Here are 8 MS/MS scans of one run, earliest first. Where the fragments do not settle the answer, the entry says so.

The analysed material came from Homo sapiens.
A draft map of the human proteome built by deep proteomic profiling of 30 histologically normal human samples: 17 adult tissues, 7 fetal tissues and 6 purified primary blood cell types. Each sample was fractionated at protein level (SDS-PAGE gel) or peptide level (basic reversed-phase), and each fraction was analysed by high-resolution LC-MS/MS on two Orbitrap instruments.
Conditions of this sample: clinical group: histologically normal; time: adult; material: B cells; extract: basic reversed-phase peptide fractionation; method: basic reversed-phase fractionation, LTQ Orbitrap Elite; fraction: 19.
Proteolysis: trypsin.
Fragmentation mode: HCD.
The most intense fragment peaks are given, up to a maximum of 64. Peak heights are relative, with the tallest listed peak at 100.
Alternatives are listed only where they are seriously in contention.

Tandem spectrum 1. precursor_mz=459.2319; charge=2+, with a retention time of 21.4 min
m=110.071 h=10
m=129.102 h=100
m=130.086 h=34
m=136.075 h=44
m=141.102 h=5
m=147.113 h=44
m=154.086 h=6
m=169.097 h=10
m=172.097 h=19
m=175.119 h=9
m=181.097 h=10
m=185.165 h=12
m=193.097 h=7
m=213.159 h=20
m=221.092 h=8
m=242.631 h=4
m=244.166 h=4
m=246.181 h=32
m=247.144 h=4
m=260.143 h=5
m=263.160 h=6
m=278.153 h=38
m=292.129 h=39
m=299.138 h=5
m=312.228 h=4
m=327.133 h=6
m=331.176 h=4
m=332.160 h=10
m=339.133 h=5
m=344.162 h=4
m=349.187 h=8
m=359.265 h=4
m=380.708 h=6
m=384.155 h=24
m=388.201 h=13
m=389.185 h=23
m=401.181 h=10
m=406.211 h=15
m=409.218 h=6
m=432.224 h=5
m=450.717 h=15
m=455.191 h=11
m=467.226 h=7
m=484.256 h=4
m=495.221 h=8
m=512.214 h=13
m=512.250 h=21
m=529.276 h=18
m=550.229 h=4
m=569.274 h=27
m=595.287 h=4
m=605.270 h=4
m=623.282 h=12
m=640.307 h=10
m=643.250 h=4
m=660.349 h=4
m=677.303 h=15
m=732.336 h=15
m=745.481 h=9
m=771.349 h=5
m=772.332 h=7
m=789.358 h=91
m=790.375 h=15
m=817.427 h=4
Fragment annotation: 129.102 (y1-H2O+); 130.086 (y1-NH3+); 136.075 (immonium Y); 147.113 (y1+); 169.097 (b2-NH3+); 193.097 (int. GY-CO); 221.092 (int. GY); 260.143 (y2-H2O+); 278.153 (y2+); 292.129 (int. YQ); 299.138 (int. YY-CO); 327.133 (int. YY); 331.176 (b3-H2O+); 332.160 (b3-NH3+); 349.187 (b3+); 384.155 (int. GYY); 388.201 (y3-H2O+); 389.185 (y3-NH3+); 406.211 (y3+); 450.717 (parent-NH3++); 455.191 (int. YYQ); 484.256 (a4+); 495.221 (b4-NH3+); 512.214 (int. GYYQ); 512.250 (b4+); 569.274 (y4+); 623.282 (b5-NH3+); 640.307 (b5+); 732.336 (y5+); 771.349 (b6+); 772.332 (y6-NH3+); 789.358 (y6+)
Sequence: KGYYQMK (confidence 99%)
PTMs: none
Elemental formula: C42H64N10O11S
Theoretical neutral mass: 916.4477 Da
Precursor mass error: +1.7 ppm
Protein match: Tyrosine-protein kinase SYK (SYK, P43405)
Taxon: Homo sapiens
Precursor neutral mass: 916.449 Da
Residues the ladder does not order: none

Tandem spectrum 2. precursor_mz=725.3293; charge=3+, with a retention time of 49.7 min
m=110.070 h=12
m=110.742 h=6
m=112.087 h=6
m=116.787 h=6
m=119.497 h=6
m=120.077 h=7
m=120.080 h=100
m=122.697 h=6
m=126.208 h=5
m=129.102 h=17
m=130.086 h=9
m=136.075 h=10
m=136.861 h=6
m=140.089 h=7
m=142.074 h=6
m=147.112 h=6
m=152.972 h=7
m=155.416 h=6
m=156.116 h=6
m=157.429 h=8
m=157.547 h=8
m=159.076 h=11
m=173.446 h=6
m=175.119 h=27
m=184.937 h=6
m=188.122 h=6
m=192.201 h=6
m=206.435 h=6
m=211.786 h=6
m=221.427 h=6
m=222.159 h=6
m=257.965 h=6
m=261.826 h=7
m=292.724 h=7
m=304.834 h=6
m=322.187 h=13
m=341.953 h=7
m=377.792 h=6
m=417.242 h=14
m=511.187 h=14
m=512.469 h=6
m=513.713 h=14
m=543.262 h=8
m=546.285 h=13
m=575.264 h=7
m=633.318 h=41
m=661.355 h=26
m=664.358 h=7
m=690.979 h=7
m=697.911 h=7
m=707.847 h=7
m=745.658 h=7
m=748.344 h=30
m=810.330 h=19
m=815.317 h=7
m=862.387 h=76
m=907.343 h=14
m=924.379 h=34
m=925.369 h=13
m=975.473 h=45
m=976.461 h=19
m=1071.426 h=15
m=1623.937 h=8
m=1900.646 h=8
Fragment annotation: 110.070 (immonium H); 112.087 (immonium R-NH3); 120.080 (immonium F); 159.076 (a2+); 175.119 (y1+); 417.242 (y3+); 543.262 (y9-H2O++); 546.285 (y4+); 633.318 (y5+); 748.344 (y6+); 810.330 (b8+); 862.387 (y7+); 907.343 (b9-NH3+); 924.379 (b9+); 975.473 (y8+)
Sequence: AN[+0.9840]NLHSGDNFQLNDSEIER (confidence 70%); else ANN[+0.9840]LHSGDNFQLNDSEIER (confidence 30%)
Protein match: Oxysterol-binding protein-related protein 8 (OSBPL8, Q9BZF1)
Taxon: Homo sapiens
Precursor neutral mass: 2172.966 Da

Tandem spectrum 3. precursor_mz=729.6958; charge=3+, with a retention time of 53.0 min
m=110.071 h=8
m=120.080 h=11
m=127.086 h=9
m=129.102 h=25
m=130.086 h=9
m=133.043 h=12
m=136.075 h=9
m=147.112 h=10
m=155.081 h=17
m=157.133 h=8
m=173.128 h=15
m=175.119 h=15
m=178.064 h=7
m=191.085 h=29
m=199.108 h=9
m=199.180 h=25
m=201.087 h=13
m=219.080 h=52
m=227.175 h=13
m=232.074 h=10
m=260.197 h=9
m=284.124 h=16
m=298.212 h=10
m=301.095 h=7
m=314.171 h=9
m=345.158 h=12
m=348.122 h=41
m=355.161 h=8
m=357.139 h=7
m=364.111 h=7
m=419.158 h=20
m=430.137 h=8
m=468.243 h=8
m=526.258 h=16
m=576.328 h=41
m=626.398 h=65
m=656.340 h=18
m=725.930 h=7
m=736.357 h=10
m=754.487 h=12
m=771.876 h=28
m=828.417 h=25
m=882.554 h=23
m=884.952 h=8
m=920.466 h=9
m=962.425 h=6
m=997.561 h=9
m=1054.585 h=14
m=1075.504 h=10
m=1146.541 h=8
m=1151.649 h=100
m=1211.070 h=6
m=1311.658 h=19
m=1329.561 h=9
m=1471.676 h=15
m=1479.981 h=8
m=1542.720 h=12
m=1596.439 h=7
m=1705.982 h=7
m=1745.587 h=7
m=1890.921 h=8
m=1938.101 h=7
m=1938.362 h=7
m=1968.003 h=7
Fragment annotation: 133.043 (immonium C(cam)); 155.081 (b2-CH4SO+); 175.119 (y1+); 191.085 (a2+); 199.180 (int. LL-CO); 201.087 (int. AE); 219.080 (b2+); 227.175 (int. LL); 232.074 (int. AC[+57.0215]); 284.124 (b3-CH4SO+); 298.212 (int. ALL); 314.171 (int. EAL); 345.158 (int. LAC[+57.0215]); 348.122 (b3+); 355.161 (b4-CH4SO+); 419.158 (b4+); 430.137 (int. C[+57.0215]PGD); 468.243 (b5-CH4SO+); 526.258 (int. PGDQK); 576.328 (y11++); 626.398 (y6+); 656.340 (y12++); 736.357 (y13++); 754.487 (y7+); 771.876 (y14++); 828.417 (y15++); 882.554 (y8+); 884.952 (y16++); 920.466 (y17++); 997.561 (y9+); 1054.585 (y10+); 1151.649 (y11+); 1311.658 (y12+)
Sequence: M[+15.9949]AEALLAC[+57.0215]C[+57.0215]PGDQKPGILAR (confidence 99%)
PTMs: oxidation on M1, carbamidomethylation on C8 and carbamidomethylation on C9
Elemental formula: C91H155N27O29S3
Theoretical neutral mass: 2186.0646 Da
Precursor mass error: +0.4 ppm
Protein match: Nesprin-3 (SYNE3, Q6ZMZ3)
Taxon: Homo sapiens
Precursor neutral mass: 2186.066 Da
Residues the ladder does not order: M1-A2, P15-A19

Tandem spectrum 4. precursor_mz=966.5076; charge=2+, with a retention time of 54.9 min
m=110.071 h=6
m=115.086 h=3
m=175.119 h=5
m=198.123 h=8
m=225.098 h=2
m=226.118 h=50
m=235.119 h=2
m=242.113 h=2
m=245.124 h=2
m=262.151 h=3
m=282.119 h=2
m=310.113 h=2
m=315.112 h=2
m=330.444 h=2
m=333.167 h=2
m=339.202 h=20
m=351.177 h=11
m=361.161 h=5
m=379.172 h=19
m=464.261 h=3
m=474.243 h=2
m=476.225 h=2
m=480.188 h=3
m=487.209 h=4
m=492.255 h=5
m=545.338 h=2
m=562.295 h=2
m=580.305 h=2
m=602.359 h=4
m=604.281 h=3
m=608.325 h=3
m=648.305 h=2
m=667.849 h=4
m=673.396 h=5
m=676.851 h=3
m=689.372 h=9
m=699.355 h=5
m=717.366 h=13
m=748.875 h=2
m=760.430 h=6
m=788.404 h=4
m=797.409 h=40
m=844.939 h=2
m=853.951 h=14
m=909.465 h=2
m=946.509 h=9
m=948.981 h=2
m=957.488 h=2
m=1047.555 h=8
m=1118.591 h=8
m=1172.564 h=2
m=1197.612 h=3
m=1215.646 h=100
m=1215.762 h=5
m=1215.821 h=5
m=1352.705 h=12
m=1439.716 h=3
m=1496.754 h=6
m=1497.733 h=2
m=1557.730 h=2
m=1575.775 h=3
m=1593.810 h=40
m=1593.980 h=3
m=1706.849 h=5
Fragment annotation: 110.071 (immonium H); 175.119 (y1+); 198.123 (a2+); 225.098 (int. SH); 226.118 (b2+); 235.119 (int. HP); 242.113 (int. PGS); 245.124 (y2-NH3+); 262.151 (y2+); 282.119 (int. GSH); 339.202 (b3+); 379.172 (int. PGSH); 476.225 (int. PGSHP); 545.338 (y5+); 562.295 (b6-H2O+); 580.305 (b6+); 602.359 (y6+); 608.325 (y12++); 667.849 (y13-H2O++); 673.396 (y7+); 676.851 (y13++); 689.372 (a7+); 699.355 (b7-H2O+); 717.366 (b7+); 748.875 (y15++); 760.430 (y8+); 788.404 (y16-H2O++); 797.409 (y16++); 844.939 (y17-H2O++); 853.951 (y17++); 909.465 (y18-NH3++); 946.509 (y9+); 1047.555 (y10+); 1118.591 (y11+); 1215.646 (y12+); 1352.705 (y13+); 1496.754 (y15+); 1593.810 (y16+)
Sequence: PQLPGSHPATWSAGGIISR (confidence 99%)
PTMs: none
Elemental formula: C86H134N26O25
Theoretical neutral mass: 1931.0013 Da
Precursor mass error: -0.4 ppm
Protein match: Tyrosine-protein kinase SYK (SYK, P43405)
Taxon: Homo sapiens
Precursor neutral mass: 1931.001 Da
Residues the ladder does not order: P1-Q2, G5-S6, G15-I17

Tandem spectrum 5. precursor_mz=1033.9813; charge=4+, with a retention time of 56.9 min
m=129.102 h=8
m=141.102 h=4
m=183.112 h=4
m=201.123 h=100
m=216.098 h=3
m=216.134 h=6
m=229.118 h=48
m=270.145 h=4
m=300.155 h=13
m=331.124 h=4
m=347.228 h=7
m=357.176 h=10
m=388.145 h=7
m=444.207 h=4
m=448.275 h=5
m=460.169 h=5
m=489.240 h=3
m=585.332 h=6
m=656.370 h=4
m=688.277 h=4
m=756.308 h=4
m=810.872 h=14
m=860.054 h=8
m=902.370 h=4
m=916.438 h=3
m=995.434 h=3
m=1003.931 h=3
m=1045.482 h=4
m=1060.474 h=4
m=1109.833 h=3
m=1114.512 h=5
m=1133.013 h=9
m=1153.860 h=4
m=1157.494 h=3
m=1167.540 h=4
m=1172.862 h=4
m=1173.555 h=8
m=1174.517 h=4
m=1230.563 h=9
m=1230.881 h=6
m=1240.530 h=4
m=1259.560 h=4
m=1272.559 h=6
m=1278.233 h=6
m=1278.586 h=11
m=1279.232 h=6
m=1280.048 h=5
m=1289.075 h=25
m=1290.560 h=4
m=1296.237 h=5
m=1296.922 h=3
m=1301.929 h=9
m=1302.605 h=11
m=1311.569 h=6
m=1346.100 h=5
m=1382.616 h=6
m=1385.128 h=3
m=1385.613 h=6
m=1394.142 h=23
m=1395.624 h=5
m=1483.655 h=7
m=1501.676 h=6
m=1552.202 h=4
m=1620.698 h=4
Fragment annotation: 129.102 (y1-H2O+); 201.123 (a2+); 216.098 (int. AGS); 216.134 (int. SK); 229.118 (b2+); 300.155 (b3+); 331.124 (int. GDGT); 347.228 (y3+); 357.176 (b4+); 444.207 (b5+); 448.275 (y4+); 585.332 (y5+); 656.370 (y6+); 756.308 (b9-H2O+); 810.872 (y14++); 902.370 (b10+); 916.438 (y8+); 995.434 (y18-NH3++); 1003.931 (y18++); 1045.482 (y9+); 1060.474 (y19++); 1153.860 (y32+++); 1157.494 (y10-NH3+); 1172.862 (y33+++); 1174.517 (y10+); 1240.530 (y23++); 1278.233 (y37+++); 1280.048 (y24-H2O++); 1289.075 (y24++); 1296.237 (b38+++); 1301.929 (y38+++); 1311.569 (y11+); 1382.616 (y12+); 1385.128 (y26-H2O++); 1385.613 (y26-NH3++); 1394.142 (y26++); 1483.655 (y13+); 1501.676 (y28++)
Sequence: DIAGSGDGTQEVSKPLPSEGSLAEADHTAHEEMEAHTTVK isolated at M+1 (confidence 90%)
PTMs: none
Elemental formula: C171H271N49O68S
Theoretical neutral mass: 4130.8975 Da
Protein match: SAFB-like transcription modulator (SLTM, Q9NWH9)
Taxon: Homo sapiens
Precursor neutral mass: 4131.896 Da (M+1 peak)
Residues the ladder does not order: D1-I2, G6-D7, T9-Q10, E11-V12, S13-K14, P15-L16, S18-S21, A23-D26, M33-E34, V39-K40

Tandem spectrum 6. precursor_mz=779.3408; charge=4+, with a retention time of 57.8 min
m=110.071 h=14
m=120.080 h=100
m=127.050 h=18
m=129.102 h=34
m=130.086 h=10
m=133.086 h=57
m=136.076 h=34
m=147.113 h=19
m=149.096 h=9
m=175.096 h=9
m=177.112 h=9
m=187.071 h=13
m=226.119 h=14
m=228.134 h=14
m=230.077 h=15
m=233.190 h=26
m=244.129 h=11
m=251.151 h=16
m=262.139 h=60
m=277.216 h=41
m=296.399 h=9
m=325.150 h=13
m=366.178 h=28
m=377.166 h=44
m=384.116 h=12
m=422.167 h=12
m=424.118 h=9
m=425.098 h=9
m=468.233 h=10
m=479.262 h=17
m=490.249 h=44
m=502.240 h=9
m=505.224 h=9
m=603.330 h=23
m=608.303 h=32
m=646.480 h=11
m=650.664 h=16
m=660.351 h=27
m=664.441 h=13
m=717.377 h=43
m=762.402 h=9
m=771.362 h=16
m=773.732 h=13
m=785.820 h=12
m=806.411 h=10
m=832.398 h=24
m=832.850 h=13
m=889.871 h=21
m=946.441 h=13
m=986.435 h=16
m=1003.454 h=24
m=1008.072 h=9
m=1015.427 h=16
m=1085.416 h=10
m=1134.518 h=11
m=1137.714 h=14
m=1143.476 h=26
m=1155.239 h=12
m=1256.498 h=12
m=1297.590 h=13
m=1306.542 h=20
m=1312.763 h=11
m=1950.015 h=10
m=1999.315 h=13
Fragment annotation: 110.071 (immonium H); 120.080 (immonium F); 129.102 (y1-H2O+); 130.086 (y1-NH3+); 136.076 (immonium Y); 147.113 (y1+); 187.071 (int. GE); 228.134 (int. GGI); 230.077 (int. DN); 244.129 (y2-H2O+); 251.151 (int. HL); 262.139 (y2+); 366.178 (b3+); 377.166 (y3+); 479.262 (b4+); 490.249 (y4+); 502.240 (y10++); 603.330 (y5+); 608.303 (b5+); 660.351 (y6+); 717.377 (y7+); 771.362 (b6+); 832.398 (y8+); 832.850 (b13++); 889.871 (b14++); 946.441 (y9+); 986.435 (y18++); 1003.454 (y10+); 1015.427 (b8+); 1143.476 (b9+); 1256.498 (b22++); 1306.542 (b10+)
Sequence: IN[+0.9840]HLEYEDQYKDDNFGEGNDGGILDDK (confidence 99%)
PTMs: deamidation on N2
Elemental formula: C133H192N34O53
Theoretical neutral mass: 3113.3374 Da
Precursor mass error: -1.1 ppm
Protein match: Double-strand-break repair protein rad21 homolog (RAD21, O60216)
Taxon: Homo sapiens
Precursor neutral mass: 3113.334 Da
Residues the ladder does not order: I1-H3, E7-D8, K11-D13, F15-E17

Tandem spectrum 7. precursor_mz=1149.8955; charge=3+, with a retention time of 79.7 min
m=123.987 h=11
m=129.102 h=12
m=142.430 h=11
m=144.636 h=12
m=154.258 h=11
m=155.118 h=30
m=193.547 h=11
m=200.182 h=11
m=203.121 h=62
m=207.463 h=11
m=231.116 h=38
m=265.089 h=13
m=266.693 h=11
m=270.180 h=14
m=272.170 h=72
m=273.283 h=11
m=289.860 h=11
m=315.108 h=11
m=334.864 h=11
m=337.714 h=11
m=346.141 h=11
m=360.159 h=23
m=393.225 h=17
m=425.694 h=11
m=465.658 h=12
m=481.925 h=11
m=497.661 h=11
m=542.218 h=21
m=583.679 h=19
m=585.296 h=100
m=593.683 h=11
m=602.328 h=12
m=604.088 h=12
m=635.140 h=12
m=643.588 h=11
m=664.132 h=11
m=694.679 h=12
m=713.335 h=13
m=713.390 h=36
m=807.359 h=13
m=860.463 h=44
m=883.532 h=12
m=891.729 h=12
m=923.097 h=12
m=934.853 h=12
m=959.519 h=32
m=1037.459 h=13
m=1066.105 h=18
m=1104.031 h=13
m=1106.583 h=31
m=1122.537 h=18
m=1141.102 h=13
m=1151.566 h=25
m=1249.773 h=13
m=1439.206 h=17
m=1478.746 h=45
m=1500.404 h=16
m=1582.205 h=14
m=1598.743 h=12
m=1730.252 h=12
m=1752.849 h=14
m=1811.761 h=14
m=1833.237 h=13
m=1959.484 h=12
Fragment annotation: 203.121 (a2+); 231.116 (b2+); 272.170 (y2+); 360.159 (b3+); 542.218 (int. PNSEN); 585.296 (y5+); 713.390 (y6+); 860.463 (y7+); 959.519 (y8+); 1106.583 (y9+); 1478.746 (y13+)
Sequence: VMEPDPNSENIAAISQSSVGSDLFVFKPSEPR (confidence 90%)
PTMs: none
Elemental formula: C150H235N39O52S
Theoretical neutral mass: 3446.6664 Da
Precursor mass error: -0.5 ppm
Protein match: WD repeat-containing protein 75 (WDR75, Q8IWA0)
Taxon: Homo sapiens
Precursor neutral mass: 3446.665 Da
Residues the ladder does not order: V1-M2, P4-V19, G20-L23, P28-E30, P31-R32

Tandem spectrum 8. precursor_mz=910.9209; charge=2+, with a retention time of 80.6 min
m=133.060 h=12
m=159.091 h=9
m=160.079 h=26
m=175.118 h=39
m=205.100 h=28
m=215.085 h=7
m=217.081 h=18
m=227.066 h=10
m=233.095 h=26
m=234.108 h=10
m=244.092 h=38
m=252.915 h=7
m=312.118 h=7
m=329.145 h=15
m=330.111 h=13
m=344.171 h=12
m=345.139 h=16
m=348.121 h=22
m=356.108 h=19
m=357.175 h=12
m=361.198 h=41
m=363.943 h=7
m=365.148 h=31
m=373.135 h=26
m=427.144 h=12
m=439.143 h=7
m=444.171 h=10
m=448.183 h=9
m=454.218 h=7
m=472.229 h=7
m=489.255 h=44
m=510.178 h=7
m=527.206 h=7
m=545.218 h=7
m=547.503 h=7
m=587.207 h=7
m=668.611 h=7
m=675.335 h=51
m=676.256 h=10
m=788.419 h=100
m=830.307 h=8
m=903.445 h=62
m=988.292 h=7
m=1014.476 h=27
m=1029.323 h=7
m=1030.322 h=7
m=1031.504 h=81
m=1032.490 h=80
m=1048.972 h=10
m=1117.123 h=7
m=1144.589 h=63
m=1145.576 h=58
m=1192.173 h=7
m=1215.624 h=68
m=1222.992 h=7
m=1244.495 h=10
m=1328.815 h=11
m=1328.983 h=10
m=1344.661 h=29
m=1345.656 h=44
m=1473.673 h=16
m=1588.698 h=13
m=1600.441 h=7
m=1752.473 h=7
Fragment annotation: 159.091 (immonium W); 175.118 (y1+); 205.100 (a2+); 215.085 (b2-H2O+); 217.081 (int. TD); 233.095 (b2+); 244.092 (int. DQ); 329.145 (int. QEA); 330.111 (b3-H2O+); 344.171 (y2-NH3+); 345.139 (int. TDQ); 348.121 (b3+); 357.175 (int. IQD); 361.198 (y2+); 373.135 (int. DQE); 444.171 (int. DQEA); 472.229 (y3-NH3+); 489.255 (y3+); 587.207 (b5-H2O+); 675.335 (y4+); 676.256 (b6+); 788.419 (y5+); 903.445 (y6+); 1014.476 (y7-NH3+); 1031.504 (y7+); 1144.589 (y8+); 1215.624 (y9+); 1344.661 (y10+); 1345.656 (y10+ iso1)
Sequence: MTDQEAIQDLWQWR isolated at M+1 (confidence 85%)
PTMs: none
Elemental formula: C80H118N22O25S
Theoretical neutral mass: 1818.8359 Da
Protein match: Nucleophosmin (NPM1, P06748)
Taxon: Homo sapiens
Precursor neutral mass: 1819.827 Da (M+1 peak)
Residues the ladder does not order: M1-T2